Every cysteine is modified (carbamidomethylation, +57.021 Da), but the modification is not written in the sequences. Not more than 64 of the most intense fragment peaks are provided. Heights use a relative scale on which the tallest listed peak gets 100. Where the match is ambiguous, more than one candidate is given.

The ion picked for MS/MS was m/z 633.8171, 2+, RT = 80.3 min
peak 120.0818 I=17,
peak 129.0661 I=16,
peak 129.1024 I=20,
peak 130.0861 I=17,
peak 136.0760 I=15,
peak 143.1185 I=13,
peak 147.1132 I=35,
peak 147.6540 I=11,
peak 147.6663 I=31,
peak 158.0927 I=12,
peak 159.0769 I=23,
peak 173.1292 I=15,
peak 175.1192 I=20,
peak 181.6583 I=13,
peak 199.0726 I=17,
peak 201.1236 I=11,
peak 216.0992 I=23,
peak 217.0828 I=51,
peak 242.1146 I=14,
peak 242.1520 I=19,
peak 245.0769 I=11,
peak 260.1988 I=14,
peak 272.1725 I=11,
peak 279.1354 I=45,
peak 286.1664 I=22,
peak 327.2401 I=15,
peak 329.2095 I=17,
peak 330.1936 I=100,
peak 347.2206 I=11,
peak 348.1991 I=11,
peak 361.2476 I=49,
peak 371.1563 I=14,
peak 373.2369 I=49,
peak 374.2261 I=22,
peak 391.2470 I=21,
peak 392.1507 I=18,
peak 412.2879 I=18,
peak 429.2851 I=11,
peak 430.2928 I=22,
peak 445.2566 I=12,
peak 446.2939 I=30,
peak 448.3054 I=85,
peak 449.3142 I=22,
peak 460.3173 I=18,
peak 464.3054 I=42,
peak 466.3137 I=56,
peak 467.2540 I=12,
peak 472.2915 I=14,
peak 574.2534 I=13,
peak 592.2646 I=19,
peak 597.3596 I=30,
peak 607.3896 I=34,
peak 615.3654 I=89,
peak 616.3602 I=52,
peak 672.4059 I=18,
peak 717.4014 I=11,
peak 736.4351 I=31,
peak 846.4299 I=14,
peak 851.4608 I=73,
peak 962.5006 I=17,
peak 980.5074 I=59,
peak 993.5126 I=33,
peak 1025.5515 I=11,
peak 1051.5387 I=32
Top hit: TNAEN[+0.9840]EFVTIK
Confidence in the match: firm, 99%
Precursor mass error: +4.5 ppm; Bonds covered: 9 of 10; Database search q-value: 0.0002; From protein: Keratin, type II cytoskeletal 1 (KRT1, P04264); Organism: Homo sapiens; Stretches of unproven order: T1-N2
Marked peaks: [(120.0818, "Imm-F"), (129.1024, "y1-H2O"), (130.0861, "y1-NH3"), (147.1132, "y1"), (199.0726, "b2-NH3"), (216.0992, "b2"), (260.1988, "y2"), (361.2476, "y3"), (392.1507, "int N[+0.9840]EF"), (460.3173, "y4"), (607.3896, "y5"), (736.4351, "y6"), (851.4608, "y7"), (962.5006, "y8-H2O"), (980.5074, "y8"), (1051.5387, "y9")]

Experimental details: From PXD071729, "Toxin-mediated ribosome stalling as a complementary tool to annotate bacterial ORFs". Taxonomy: Mycobacterium tuberculosis H37Rv. The study uses induction of the ribosome-stalling toxin VapC4 in Mycobacterium tuberculosis to find newly synthesized proteins and help annotate open reading frames. A vapC4 expression plasmid was induced (or not) with anhydrotetracycline in a parental strain and a vapBC4 deletion strain, and nascent proteins were labelled and enriched. Protease for the digest: trypsin. Instrument | Orbitrap Eclipse.